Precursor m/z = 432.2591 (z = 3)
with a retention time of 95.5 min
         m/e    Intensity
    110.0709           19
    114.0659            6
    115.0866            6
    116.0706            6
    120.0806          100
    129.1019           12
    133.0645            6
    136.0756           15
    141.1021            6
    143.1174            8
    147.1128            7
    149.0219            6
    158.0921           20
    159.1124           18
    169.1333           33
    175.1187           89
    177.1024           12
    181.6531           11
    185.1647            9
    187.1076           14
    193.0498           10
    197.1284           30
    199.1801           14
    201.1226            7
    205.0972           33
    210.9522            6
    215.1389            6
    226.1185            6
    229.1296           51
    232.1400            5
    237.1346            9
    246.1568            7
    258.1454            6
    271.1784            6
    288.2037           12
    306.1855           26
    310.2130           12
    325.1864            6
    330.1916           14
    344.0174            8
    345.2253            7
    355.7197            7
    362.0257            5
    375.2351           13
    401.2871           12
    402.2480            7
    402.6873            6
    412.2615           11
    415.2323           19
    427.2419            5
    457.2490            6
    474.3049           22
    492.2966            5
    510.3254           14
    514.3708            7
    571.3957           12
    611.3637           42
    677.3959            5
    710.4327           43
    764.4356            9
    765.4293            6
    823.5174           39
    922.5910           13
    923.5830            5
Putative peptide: FGAPVIVHVVTR
How sure: 0.99
Lower-ranked matches: -
Chemical formula: C61H99N17O14; Intensity explained: 61%; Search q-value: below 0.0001; Protein: 1-deoxy-D-xylulose-5-phosphate synthase (dxs, P9WNS3); Measured neutral mass: 1293.755 Da; Order not shown by the fragments: F1-G2, V10-T11
Explained peaks: 110.07 is imm. H; 120.08 is imm. F; 158.09 is y1-NH3; 169.13 is int(PV-CO); 175.12 is y1; 177.10 is a2; 197.13 is int(PV); 201.12 is int(VT); 205.10 is b2; 226.12 is int(GAP); 237.13 is int(VH); 306.19 is y5++; 310.21 is int(PVI); 325.19 is int(GAPV); 355.72 is y6++; 375.24 is y3; 412.26 is y7++; 474.30 is y4; 510.33 is y9++; 611.36 is y5; 710.43 is y6; 823.52 is y7; 922.59 is y8

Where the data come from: Origin (species): Mycobacterium tuberculosis H37Rv. The digest was prepared with trypsin. Data acquired on Orbitrap Eclipse.